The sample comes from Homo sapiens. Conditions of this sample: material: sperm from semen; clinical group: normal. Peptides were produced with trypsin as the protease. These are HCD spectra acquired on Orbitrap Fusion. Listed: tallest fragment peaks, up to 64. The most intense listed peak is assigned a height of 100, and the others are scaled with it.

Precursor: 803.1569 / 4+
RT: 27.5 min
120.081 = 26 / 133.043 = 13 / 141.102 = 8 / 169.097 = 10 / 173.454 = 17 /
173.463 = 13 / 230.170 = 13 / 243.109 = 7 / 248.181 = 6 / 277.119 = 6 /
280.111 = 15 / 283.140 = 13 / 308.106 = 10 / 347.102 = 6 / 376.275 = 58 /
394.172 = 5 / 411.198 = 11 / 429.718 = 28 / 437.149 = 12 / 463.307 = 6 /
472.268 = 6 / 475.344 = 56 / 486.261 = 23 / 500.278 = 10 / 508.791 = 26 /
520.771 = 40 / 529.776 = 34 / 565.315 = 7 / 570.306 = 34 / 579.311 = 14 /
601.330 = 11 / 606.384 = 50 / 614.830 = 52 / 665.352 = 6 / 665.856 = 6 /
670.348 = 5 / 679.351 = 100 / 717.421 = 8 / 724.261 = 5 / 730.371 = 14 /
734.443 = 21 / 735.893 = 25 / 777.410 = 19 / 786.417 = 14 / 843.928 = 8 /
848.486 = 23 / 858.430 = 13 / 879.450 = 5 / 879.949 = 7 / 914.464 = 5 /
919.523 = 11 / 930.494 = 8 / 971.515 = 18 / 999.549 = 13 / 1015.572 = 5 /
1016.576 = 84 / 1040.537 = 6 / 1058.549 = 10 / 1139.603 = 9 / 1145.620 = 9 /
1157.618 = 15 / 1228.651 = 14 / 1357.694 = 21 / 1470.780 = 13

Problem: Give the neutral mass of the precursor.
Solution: Neutral mass = 4 × (m/z − 1.00728) = 3208.598 Da.

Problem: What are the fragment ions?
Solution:
  376.275 y1
  475.344 y2
  606.384 y3
  734.443 y4
  848.486 y5
  919.523 y6
  1016.576 y7
  508.791 y7++
  1145.620 y8
  601.330 b3
  730.371 b4
  858.430 b5
  429.718 b5++
  971.515 b6
  486.261 b6++
  1058.549 b7
  529.776 b7++
  1157.618 b8
  579.311 b8++
  1228.651 b9
  614.830 b9++
  1357.694 b10
  679.351 b10++
  1470.780 b11
  735.893 b11++
  786.417 b12++
  843.928 b13++
  879.450 b14++
  717.421 y4-NH3
  999.549 y7-NH3
  500.278 y7-NH3++
  1040.537 b7-H2O
  520.771 b7-H2O++
  1139.603 b8-H2O
  570.306 b8-H2O++
  670.348 b10-H2O++
  777.410 b12-H2O++
  141.102 int. PA-CO
  169.097 int. PA
  243.109 int. NQ
  277.119 int. FE
  280.111 int. C(+57.02)F-CO
  283.140 int. PAN
  308.106 int. C(+57.02)F
  347.102 int. N(+0.98)AC(+57.02)
  411.198 int. PANQ
  437.149 int. C(+57.02)FE
  120.081 Imm-F
  133.043 Imm-C(cam)
  230.170 cleaved tag
  879.949 b14++ isotope

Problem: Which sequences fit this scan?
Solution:
1. (+229.16)-AYHEQLSVAEITN(+0.98)AC(+57.02)FEPANQMVK(+229.16): 98%

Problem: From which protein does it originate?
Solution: Tubulin alpha-1A chain (TUBA1A, Q71U36), residues 281 to 304; it is shared, with other genes numbering 4.